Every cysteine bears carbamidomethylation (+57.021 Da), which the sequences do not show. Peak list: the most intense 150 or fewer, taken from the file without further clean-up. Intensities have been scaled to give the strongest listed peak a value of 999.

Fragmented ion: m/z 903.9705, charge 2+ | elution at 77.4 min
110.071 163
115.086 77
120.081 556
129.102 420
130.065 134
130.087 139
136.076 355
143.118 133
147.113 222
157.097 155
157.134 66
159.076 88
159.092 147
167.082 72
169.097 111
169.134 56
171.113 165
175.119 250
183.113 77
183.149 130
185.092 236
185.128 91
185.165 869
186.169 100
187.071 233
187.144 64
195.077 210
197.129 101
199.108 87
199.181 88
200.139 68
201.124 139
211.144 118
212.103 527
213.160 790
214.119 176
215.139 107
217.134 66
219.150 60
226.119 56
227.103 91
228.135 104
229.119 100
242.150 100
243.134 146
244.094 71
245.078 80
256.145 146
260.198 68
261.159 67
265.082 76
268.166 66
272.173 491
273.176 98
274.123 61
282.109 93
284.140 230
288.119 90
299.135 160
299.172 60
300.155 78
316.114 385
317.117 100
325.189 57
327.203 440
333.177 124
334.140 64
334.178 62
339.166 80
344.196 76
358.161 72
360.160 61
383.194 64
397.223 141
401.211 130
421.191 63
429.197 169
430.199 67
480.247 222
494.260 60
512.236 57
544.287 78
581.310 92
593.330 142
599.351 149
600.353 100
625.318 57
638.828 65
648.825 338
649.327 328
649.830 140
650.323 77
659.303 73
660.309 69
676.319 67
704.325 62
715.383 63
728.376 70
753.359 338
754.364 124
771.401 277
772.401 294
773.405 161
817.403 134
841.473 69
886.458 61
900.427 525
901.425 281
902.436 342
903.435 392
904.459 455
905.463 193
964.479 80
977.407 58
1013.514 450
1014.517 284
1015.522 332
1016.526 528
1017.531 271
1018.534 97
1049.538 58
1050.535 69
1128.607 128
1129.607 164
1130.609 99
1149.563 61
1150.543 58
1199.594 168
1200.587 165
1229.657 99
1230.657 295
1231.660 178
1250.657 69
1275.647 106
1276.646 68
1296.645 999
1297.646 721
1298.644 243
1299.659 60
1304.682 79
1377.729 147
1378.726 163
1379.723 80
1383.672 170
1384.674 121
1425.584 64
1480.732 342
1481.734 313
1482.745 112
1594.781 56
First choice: IVNPSPWLFCLFGEK
Confidence: near certain, 99%
Runners-up: none in contention
Modifications: only the fixed ones
Elemental formula: C87H127N19O21S
Calculated monoisotopic mass: 1805.9175 Da
Precursor mass error: +5.0 ppm
Bond coverage: 12 of 14
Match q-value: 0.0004
Stretches of unproven order: I1-V2, G13-E14
Annotated peaks:
120.081	Imm-F
129.102	y1-H2O
130.087	y1-NH3
147.113	y1
159.092	Imm-W
185.165	a2
186.169	a2 iso1
213.160	b2
299.135	internal-NPS
327.203	b3
333.177	y3
334.140	internal-FGE
334.178	y3 iso1
397.223	internal-PWL
421.191	internal-LFC
480.247	y4
494.260	b5-NH3
581.310	internal-PSPWL
593.330	y5
648.825	y10 2+
649.327	y10 2+ iso1
649.830	y10 2+ iso2
704.325	internal-PWLFC
728.376	internal-PSPWLF
753.359	y6
754.364	y6 iso1
817.403	internal-PWLFCL
900.427	y7
901.425	y7 iso1
1013.514	y8
1014.517	y8 iso1
1015.522	y8 iso2
1199.594	y9
1200.587	y9 iso1
1296.645	y10
1297.646	y10 iso1
1298.644	y10 iso2
1383.672	y11
1384.674	y11 iso1
1480.732	y12
1481.734	y12 iso1
1482.745	y12 iso2
1594.781	y13

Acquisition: The peptides come from proteins digested with trypsin. The instrument in this experiment was Orbitrap Exploris 480; ions were fragmented by HCD.